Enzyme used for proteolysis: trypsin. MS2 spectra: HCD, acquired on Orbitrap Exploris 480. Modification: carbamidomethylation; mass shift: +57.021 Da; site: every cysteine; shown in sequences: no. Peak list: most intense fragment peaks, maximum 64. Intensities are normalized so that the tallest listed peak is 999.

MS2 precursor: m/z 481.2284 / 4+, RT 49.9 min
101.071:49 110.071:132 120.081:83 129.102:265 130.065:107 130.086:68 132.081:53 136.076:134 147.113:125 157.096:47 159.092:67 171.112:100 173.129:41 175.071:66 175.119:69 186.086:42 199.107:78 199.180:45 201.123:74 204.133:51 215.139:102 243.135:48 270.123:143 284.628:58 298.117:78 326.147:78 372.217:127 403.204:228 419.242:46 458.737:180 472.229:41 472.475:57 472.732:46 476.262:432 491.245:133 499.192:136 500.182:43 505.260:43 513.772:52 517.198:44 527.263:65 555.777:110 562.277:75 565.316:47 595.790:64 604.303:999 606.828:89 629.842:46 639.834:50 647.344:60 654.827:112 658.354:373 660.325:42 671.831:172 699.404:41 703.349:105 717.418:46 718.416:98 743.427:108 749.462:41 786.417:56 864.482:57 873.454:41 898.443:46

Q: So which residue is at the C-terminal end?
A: R (arginine).

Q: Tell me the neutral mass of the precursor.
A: In daltons, 1920.884, from (m/z − 1.00728) × 4.

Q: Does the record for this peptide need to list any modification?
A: None to report.

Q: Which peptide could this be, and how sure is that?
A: QWDSPTPGHPERDIMR
Posterior probability: 99%

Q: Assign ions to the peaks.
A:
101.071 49 a1
110.071 132 immonium H
120.081 83 ?
129.102 265 ?
130.065 107 ?
130.086 68 ?
132.081 53 ?
136.076 134 ?
147.113 125 ?
157.096 47 ?
159.092 67 immonium W
171.112 100 ?
173.129 41 ?
175.071 66 ?
175.119 69 y1
186.086 42 ?
199.107 78 ?
199.180 45 ?
201.123 74 ?
204.133 51 ?
215.139 102 ?
243.135 48 ?
270.123 143 ?
284.628 58 ?
298.117 78 b2-NH3
326.147 78 ?
372.217 127 ?
403.204 228 y10^3+
419.242 46 y3
458.737 180 y7^2+
472.229 41 ?
472.475 57 ?
472.732 46 ?
476.262 432 ?
491.245 133 ?
499.192 136 b4-H2O
500.182 43 b4-NH3
505.260 43 ?
513.772 52 ?
517.198 44 b4
527.263 65 y8^2+
555.777 110 y9^2+
562.277 75 ?
565.316 47 ?
595.790 64 y10-NH3^2+
604.303 999 y10^2+
606.828 89 ?
629.842 46 ?
639.834 50 ?
647.344 60 ?
654.827 112 y11^2+
658.354 373 ?
660.325 42 ?
671.831 172 ?
699.404 41 ?
703.349 105 y12^2+
717.418 46 ?
718.416 98 ?
743.427 108 ?
749.462 41 ?
786.417 56 ?
864.482 57 ?
873.454 41 ?
898.443 46 ?

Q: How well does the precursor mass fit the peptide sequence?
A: By calculation the m/z is 481.2298, which means an error of -2.9 ppm.

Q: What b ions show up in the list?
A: b4.

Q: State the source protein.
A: transketolase (DWZ32_19470, A0AB37M8F4, Bacteroides intestinalis), residues 94 to 109 (shared; other genes: 5).